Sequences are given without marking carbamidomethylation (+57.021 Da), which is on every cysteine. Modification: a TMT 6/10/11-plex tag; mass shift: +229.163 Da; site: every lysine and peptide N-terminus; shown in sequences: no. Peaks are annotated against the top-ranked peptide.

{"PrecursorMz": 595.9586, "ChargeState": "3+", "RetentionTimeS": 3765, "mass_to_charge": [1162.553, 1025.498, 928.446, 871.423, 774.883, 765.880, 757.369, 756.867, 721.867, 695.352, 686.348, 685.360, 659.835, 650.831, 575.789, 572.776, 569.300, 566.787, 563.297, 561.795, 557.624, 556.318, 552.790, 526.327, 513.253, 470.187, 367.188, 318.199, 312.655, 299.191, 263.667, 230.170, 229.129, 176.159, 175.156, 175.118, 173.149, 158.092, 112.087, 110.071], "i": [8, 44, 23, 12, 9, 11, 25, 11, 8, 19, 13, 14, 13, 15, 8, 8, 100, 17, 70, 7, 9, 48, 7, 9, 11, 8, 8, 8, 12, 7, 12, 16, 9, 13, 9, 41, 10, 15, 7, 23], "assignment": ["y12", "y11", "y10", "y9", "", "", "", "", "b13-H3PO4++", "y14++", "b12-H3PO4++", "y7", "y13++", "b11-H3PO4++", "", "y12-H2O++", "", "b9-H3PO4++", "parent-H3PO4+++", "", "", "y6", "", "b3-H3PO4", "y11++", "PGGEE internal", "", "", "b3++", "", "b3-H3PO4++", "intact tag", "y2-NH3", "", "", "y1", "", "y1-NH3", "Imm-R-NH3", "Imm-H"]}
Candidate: S[Phospho]ARHPGGEEPAAAAR
Confidence: 99%
Mods: phosphorylation on S1; Formula: C68[13C]4H118N24[15N]O26P; Monoisotopic mass: 1784.8522 Da; Error: +1.0 ppm; Matched intensity: 66%; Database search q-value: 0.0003; Protein's organism: Chlamydomonas reinhardtii

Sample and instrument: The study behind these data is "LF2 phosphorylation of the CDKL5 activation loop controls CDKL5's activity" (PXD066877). Source organism: Chlamydomonas reinhardtii. Sample details: method: TMT 6-plex, Q Exactive Plus. Proteins were cut into peptides with trypsin. MS/MS fragmentation: HCD.